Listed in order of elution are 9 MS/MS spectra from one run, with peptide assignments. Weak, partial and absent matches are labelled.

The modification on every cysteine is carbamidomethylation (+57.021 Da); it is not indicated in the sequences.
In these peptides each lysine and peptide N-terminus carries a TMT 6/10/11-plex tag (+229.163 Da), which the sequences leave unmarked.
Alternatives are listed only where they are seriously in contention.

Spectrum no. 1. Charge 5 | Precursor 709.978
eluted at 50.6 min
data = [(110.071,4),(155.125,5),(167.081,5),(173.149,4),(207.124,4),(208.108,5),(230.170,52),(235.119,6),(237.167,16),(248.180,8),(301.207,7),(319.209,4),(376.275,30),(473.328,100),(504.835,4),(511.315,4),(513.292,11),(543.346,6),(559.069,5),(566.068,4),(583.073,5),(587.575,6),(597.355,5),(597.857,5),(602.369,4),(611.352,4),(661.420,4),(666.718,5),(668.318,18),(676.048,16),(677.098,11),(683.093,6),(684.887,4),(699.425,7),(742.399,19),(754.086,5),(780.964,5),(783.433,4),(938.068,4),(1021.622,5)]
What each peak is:
* 376.28 = y1
* 473.33 = y2
* 237.17 = y2++
* 668.32 = b4
* 513.29 = b5++
* 611.35 = b7++
* 684.89 = b8++
* 742.40 = b9++
* 676.05 = b13+++
* 754.09 = b15+++
* 207.12 = internal-PH-CO
* 235.12 = internal-PH
* 543.35 = internal-GAGK
* 110.07 = imm(H)
* 230.17 = tag ion
Top candidate: EGHDKPVFN[Deamidated]GAGKPHS[Phospho]STSSPSVPK with an M+1 precursor - moderate, 75%; else EGHDKPVFNGAGKPHSSTSS[Phospho]PSVPK with an M+2 precursor - very weak, 5%; else something else - very weak, 20%

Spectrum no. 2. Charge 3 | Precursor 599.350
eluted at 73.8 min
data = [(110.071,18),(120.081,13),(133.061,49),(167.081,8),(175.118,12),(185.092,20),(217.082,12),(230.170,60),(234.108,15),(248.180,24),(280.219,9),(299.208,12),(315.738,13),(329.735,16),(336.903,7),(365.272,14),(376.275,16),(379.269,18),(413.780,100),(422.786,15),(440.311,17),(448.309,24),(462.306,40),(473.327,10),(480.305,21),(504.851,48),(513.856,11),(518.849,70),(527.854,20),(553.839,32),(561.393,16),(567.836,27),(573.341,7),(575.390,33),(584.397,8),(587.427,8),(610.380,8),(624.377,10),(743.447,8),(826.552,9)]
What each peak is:
* 133.06 = y1
* 234.11 = y2
* 587.43 = b1
* 329.74 = b2++
* 379.27 = b3++
* 567.84 = b6++
* 624.38 = b7++
* 217.08 = y2-NH3
* 826.55 = b4-H3PO4
* 413.78 = b4-H3PO4++
* 462.31 = b5-H3PO4++
* 518.85 = b6-H3PO4++
* 575.39 = b7-H3PO4++
* 230.17 = tag ion
Top candidate: KAVS[Phospho]PLLLTTTN - very strong, 99%
Explained intensity: 53%
Protein: Interferon-induced, double-stranded RNA-activated protein kinase (EIF2AK2, P19525)
Peptide ends: one end was not made by the enzyme
Order not shown by the fragments: S4-L6, L8-T10

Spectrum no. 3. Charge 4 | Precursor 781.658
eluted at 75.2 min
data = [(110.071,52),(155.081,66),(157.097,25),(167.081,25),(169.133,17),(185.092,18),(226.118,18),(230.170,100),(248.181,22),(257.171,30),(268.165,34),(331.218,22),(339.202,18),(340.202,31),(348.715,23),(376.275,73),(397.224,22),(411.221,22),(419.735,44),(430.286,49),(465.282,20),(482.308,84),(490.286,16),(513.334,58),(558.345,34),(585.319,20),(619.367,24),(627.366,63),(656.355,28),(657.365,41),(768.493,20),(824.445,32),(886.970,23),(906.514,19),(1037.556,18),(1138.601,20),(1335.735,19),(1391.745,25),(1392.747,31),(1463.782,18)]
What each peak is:
* 482.31 = y4
* 619.37 = y5
* 906.51 = y8
* 1037.56 = y9
* 1138.60 = y10
* 1391.75 = y13
* 331.22 = b1
* 430.29 = b2
* 558.35 = b3
* 465.28 = y4-NH3
* 627.37 = b4-H3PO4
* 226.12 = internal-AGP
* 268.17 = internal-PGL
* 339.20 = internal-PGLA
* 110.07 = imm(H)
* 230.17 = tag ion
* 1392.75 = y13 isotope
Top candidate: TVQS[Phospho]PNSSVPSPGLAGPVTMTSVHPPIR with an M+1 precursor - strong, 85%; else something else - very weak, 15%
Explained intensity: 48%
Protein: Transcription intermediary factor 1-alpha (TRIM24, O15164)
Order not shown by the fragments: S4-A15, G16-V18, T21-V23, P25-R28

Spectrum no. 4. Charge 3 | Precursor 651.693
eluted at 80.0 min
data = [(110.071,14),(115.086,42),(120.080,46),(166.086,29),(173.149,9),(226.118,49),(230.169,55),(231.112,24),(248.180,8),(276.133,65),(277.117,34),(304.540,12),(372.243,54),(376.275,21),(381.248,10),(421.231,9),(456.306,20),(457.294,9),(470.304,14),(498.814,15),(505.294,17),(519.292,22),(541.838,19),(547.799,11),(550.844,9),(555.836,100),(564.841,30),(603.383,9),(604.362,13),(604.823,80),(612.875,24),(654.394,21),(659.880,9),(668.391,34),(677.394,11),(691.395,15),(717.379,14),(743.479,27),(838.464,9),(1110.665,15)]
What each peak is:
* 166.09 = y1
* 421.23 = b3++
* 519.29 = b5++
* 547.80 = b6++
* 604.82 = b7++
* 717.38 = b9++
* 276.13 = y2-H2O
* 277.12 = y2-NH3
* 743.48 = b3-H3PO4
* 372.24 = b3-H3PO4++
* 470.30 = b5-H3PO4++
* 498.81 = b6-H3PO4++
* 1110.67 = b7-H3PO4
* 555.84 = b7-H3PO4++
* 604.36 = b8-H3PO4++
* 668.39 = b9-H3PO4++
* 226.12 = internal-PQ
* 120.08 = imm(F)
* 230.17 = tag ion
Top candidate: SKS[Phospho]PVGNPQLIQF - strong, 90%; else S[Phospho]KSPVGNPQLIQF - very weak, 10%
The fragments leave the site open.
Explained intensity: 67%
Protein: Meiosis regulator and mRNA stability factor 1 (MARF1, Q9Y4F3)
Peptide ends: one end was not made by the enzyme
Order not shown by the fragments: S1-S3, P4-V5, P8-Q9, L10-Q12

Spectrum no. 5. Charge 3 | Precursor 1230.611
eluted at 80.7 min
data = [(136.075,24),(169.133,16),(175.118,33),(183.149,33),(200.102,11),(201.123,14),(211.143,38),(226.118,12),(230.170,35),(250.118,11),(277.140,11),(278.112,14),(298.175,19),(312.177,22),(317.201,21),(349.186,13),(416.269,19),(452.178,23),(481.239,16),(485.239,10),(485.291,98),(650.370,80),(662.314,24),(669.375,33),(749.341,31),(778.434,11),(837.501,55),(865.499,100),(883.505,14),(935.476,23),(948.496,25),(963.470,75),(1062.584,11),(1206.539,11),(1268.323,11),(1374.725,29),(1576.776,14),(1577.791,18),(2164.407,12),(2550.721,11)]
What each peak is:
* 175.12 = y1
* 312.18 = y2
* 650.37 = y5
* 778.43 = y6
* 317.20 = b1
* 416.27 = b2
* 963.47 = b7
* 948.50 = y8-CH4SO
* 1374.73 = y12-CH4SO
* 1576.78 = y14-CH4SO
* 485.29 = b3-H3PO4
* 662.31 = b4-H2O
* 669.38 = b5-H3PO4
* 749.34 = b5-H2O
* 865.50 = b7-H3PO4
* 935.48 = a7
* 183.15 = internal-PL-CO
* 200.10 = internal-AQ
* 201.12 = internal-LS
* 211.14 = internal-PL
* 226.12 = internal-QP
* 250.12 = internal-NY-CO
* 278.11 = internal-NY
* 298.18 = internal-PLS
* 452.18 = internal-SSNY
* 136.08 = imm(Y)
* 230.17 = tag ion
* 1577.79 = y14-CH4SO isotope
Top candidate: SVS[Phospho]PSPVPLSSNYIAQISN[Deamidated]GQQLM[Oxidation]SQPQLHR - very weak, 35%; else SVS[Phospho]PSPVPLSSNYIAQISNGQQLM[Oxidation]SQPQLHR with an M+1 precursor - very weak, 25%; else SVS[Phospho]PSPVPLSSN[Deamidated]YIAQISNGQQLM[Oxidation]SQPQLHR - very weak, 15%; else something else - very weak, 25%
Deamidation and a 13C precursor both add about 1 Da.

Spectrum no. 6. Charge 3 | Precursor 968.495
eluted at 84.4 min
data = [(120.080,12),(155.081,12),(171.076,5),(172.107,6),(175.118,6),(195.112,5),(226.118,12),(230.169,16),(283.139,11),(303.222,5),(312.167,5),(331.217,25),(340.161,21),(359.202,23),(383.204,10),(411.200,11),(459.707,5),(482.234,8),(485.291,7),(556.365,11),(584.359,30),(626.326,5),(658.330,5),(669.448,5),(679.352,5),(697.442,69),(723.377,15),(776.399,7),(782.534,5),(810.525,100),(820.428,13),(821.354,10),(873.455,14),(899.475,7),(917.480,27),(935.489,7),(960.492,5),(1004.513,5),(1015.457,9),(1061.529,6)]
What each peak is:
* 175.12 = y1
* 359.20 = y3
* 821.35 = y7
* 459.71 = y8++
* 1015.46 = y9
* 331.22 = b1
* 485.29 = b3
* 584.36 = b4
* 697.44 = b5
* 810.53 = b6
* 626.33 = y6-H3PO4
* 723.38 = y7-H3PO4
* 820.43 = y8-H3PO4
* 917.48 = y9-H3PO4
* 1004.51 = y10-H3PO4
* 303.22 = a1
* 556.37 = a4
* 669.45 = a5
* 782.53 = a6
* 935.49 = precursor-H3PO4+++
* 155.08 = internal-PG
* 195.11 = internal-PP
* 226.12 = internal-PGA
* 283.14 = internal-PGAG
* 340.16 = internal-PGAGG
* 411.20 = internal-PGAGGA
* 120.08 = imm(F)
* 230.17 = tag ion
Top candidate: TPGVLLPGAGGAAGFGM[Oxidation]TSPPPPTS[Phospho]PSR with an M+1 precursor - moderate, 80%; else TPGVLLPGAGGAAGFGM[Oxidation]TSPPPPT[Phospho]SPSR with an M+1 precursor - very weak, 10%
The fragments leave the site open.

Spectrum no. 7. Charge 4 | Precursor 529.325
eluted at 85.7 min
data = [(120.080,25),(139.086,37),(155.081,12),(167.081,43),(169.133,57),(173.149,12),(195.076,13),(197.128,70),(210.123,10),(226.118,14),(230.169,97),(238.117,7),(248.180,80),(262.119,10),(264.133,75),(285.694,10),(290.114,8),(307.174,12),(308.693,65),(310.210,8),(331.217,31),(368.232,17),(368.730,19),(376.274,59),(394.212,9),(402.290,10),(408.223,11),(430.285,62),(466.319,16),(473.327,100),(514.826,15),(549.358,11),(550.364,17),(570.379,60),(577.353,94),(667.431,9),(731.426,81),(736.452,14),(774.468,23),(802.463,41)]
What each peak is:
* 376.27 = y1
* 473.33 = y2
* 570.38 = y3
* 285.69 = y3++
* 667.43 = y4
* 736.45 = y5
* 368.73 = y5++
* 331.22 = b1
* 430.29 = b2
* 577.35 = b3
* 731.43 = b5
* 802.46 = b6
* 402.29 = a2
* 549.36 = a3
* 774.47 = a6
* 139.09 = internal-S[Dehydrated]P-CO
* 155.08 = internal-PG
* 167.08 = internal-S[Dehydrated]P
* 169.13 = internal-VP-CO
* 197.13 = internal-VP
* 226.12 = internal-PGA
* 238.12 = internal-PAS[Dehydrated]
* 264.13 = internal-S[Dehydrated]PP
* 310.21 = internal-PVL
* 120.08 = imm(F)
* 230.17 = tag ion
Top candidate: TVFPGAVPVLPAS[Dehydrated]PPPK - strong, 90%
Explained intensity: 78%
Protein: Epidermal growth factor receptor substrate 15-like 1 (EPS15L1, Q9UBC2)
Order not shown by the fragments: P4-G5, V7-A12

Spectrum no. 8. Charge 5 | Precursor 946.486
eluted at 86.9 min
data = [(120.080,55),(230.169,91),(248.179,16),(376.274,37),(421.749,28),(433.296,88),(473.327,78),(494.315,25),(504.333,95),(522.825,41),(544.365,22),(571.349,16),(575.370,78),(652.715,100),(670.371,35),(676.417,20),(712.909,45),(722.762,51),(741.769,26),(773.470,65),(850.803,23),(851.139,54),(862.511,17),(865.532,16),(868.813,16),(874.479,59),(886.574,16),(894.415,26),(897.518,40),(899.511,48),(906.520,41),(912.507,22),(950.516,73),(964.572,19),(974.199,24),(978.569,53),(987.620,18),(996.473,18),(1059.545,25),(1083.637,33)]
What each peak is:
* 376.27 = y1
* 433.30 = y2
* 504.33 = y3
* 575.37 = y4
* 676.42 = y5
* 773.47 = y6
* 886.57 = b4
* 987.62 = b5
* 494.32 = b5++
* 522.83 = b6++
* 571.35 = b7++
* 712.91 = b10++
* 978.57 = b13++
* 652.72 = b13+++
* 1083.64 = b15++
* 722.76 = b15+++
* 741.77 = b16+++
* 850.80 = b19+++
* 874.48 = b20+++
* 950.52 = b22+++
* 974.20 = b23+++
* 421.75 = y7-H3PO4++
* 899.51 = y8-H3PO4
* 1059.55 = y9-H3PO4
* 120.08 = imm(F)
* 230.17 = tag ion
* 851.14 = b19+++ isotope
Top candidate: KEGITGPPADSSKPIGPDDAIDALSSDFTCGS[Phospho]PTAAGK with an M+1 precursor - very strong, 99%
Explained intensity: 78%
Protein: Calpastatin (CAST, P20810)
Order not shown by the fragments: K1-I4, P8-D10, S11-K13, P14-I15, P17-D19, I21-D22, L24-S32

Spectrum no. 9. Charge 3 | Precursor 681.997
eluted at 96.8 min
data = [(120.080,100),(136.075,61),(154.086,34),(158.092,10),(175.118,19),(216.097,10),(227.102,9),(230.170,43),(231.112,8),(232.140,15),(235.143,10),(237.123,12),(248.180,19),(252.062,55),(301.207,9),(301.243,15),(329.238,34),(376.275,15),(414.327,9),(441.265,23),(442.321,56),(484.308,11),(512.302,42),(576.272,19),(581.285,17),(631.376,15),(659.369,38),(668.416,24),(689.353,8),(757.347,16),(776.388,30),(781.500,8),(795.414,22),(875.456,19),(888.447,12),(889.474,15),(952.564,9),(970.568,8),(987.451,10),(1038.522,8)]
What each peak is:
* 175.12 = y1
* 232.14 = y2
* 576.27 = y5
* 689.35 = y6
* 776.39 = y7
* 875.46 = y8
* 1038.52 = y9
* 301.21 = b1
* 757.35 = b5
* 158.09 = y1-NH3
* 441.27 = b3-H3PO4
* 512.30 = b4-H3PO4
* 659.37 = b5-H3PO4
* 987.45 = b7-H2O
* 216.10 = internal-SQ
* 120.08 = imm(F)
* 136.08 = imm(Y)
* 230.17 = tag ion
Top candidate: AAS[Phospho]AFFTYVSLSQEGR with an M+1 precursor - very strong, 99%
Explained intensity: 53%
Protein: Cytosolic acyl coenzyme A thioester hydrolase (ACOT7, O00154)
Order not shown by the fragments: A2-F5, F6-T7, S12-E14

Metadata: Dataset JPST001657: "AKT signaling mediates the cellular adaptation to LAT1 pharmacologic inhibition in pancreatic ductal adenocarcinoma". The sample derives from Homo sapiens. Digest: trypsin. These spectra were measured on Q Exactive.